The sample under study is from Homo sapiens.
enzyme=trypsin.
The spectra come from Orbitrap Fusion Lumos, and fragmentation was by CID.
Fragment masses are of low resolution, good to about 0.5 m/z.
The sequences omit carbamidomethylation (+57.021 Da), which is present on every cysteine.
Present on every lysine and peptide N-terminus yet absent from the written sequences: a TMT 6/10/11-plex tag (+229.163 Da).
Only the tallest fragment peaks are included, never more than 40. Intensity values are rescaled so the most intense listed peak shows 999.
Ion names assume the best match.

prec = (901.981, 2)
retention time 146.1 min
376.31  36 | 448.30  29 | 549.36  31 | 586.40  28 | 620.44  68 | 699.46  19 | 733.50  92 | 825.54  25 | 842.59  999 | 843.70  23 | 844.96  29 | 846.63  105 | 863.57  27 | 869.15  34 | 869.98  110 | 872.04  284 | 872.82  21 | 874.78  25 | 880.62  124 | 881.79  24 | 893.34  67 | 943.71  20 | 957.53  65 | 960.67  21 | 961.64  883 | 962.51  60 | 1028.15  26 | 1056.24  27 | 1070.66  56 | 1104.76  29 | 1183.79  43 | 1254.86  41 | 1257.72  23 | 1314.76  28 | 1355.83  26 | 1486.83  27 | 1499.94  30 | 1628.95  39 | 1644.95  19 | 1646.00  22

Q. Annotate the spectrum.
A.
| m/z | ion |
|---|---|
| 842.59 | y7 |
| 957.53 | y8 +D |
| 1070.66 | y9 +L |
| 1183.79 | y10 +L |
| 1254.86 | y11 +A |
| 1355.83 | y12 +T |
| 1486.83 | y13 +M |
| 448.30 | b2 +SM |
| 549.36 | b3 +T |
| 620.44 | b4 +A |
| 733.50 | b5 +L |
| 846.63 | b6 +L |
| 961.64 | b7 +D |
| 1257.72 | b10 +PAQ |
| 1499.94 | b12 +IE |
| 1628.95 | b13 +E |
| 825.54 | y7-NH3 |
| 943.71 | b7-H2O |
| 843.70 | y7 13C |
| 962.51 | b7 13C |

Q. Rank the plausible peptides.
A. SMTALLDPAQIEER
Probability correct: 99%
Next best: none found

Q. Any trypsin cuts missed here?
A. There are none.

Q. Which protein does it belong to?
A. Coiled-coil domain-containing protein 66 (CCDC66, A2RUB6), residues 444 to 457.

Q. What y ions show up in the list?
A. y7, y8, y9, y10, y11, y12 and y13.

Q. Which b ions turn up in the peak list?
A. b2, b3, b4, b5, b6, b7, b10, b12 and b13.